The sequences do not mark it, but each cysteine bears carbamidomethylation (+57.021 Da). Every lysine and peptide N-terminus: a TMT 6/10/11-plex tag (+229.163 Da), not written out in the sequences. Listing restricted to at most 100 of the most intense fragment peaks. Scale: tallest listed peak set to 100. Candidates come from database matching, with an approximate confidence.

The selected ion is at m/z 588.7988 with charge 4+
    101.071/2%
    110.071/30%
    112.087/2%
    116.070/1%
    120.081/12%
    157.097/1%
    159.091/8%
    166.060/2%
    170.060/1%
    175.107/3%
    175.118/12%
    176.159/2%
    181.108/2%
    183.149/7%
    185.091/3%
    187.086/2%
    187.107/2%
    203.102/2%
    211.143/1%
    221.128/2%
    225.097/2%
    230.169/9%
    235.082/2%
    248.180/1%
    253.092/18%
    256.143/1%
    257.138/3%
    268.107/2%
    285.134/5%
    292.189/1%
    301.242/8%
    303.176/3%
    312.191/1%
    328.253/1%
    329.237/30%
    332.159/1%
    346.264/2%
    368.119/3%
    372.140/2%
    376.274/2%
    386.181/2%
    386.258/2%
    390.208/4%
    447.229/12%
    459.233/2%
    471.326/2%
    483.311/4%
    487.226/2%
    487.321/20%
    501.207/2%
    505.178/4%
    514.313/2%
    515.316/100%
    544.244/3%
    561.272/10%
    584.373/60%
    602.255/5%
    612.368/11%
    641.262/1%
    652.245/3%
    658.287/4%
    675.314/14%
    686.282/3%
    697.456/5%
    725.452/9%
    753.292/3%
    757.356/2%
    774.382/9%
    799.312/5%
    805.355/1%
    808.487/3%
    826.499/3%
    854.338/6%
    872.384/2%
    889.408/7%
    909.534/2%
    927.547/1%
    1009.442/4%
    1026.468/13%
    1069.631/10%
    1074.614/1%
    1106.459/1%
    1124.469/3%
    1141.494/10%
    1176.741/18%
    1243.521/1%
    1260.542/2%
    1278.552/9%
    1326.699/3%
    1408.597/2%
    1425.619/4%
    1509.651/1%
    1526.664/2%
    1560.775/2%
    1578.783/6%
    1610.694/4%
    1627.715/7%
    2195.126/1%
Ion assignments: {"175.118": "y1", "303.176": "y2", "390.208": "y3", "447.229": "y4", "561.272": "y5", "675.314": "y6", "774.382": "y7", "889.408": "y8", "1026.468": "y9", "1141.494": "y10", "1278.552": "y11", "1425.619": "y12", "1526.664": "y13", "1627.715": "y14", "329.237": "b1", "515.316": "b2", "612.368": "b3", "725.452": "b4", "826.499": "b5", "927.547": "b6", "1074.614": "b7", "1326.699": "b9", "1578.783": "b11", "544.244": "y5-NH3", "658.287": "y6-NH3", "757.356": "y7-NH3", "872.384": "y8-NH3", "1009.442": "y9-NH3", "1124.469": "y10-NH3", "1260.542": "y11-H2O", "1408.597": "y12-NH3", "1509.651": "y13-NH3", "1610.694": "y14-NH3", "805.355": "y14-H2O++", "808.487": "b5-H2O", "909.534": "b6-H2O", "1560.775": "b11-H2O", "301.242": "a1", "487.321": "a2", "584.373": "a3", "697.456": "a4", "175.107": "int TT-CO", "183.149": "int PI-CO", "185.091": "int TT-H2O", "203.102": "int TT", "211.143": "int PI", "225.097": "int HD-CO", "253.092": "int HD", "257.138": "int FH-CO", "285.134": "int FH", "312.191": "int PIT", "368.119": "int DHD", "386.181": "int TFH", "487.226": "int TTFH", "501.207": "int TFHD", "505.178": "int HDHD", "101.071": "immonium Q", "110.071": "immonium H", "112.087": "immonium R-NH3", "120.081": "immonium F", "159.091": "immonium W", "230.169": "intact tag"}
Candidate: VWPITTFHDHDVNNGSQR
ID confidence: 99%
Calculated mass: 2351.1610 Da | Mass error: +2.2 ppm | Share of listed intensity explained: 84% | Bonds covered: 17 of 17 | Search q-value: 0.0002 | Species: Nematostella vectensis | Precursor neutral mass: 2351.166 Da

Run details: Taxonomy: Nematostella vectensis. Sample details: material: decellularized mesoglea (extracellular matrix). enzyme=trypsin. Acquired on Q Exactive.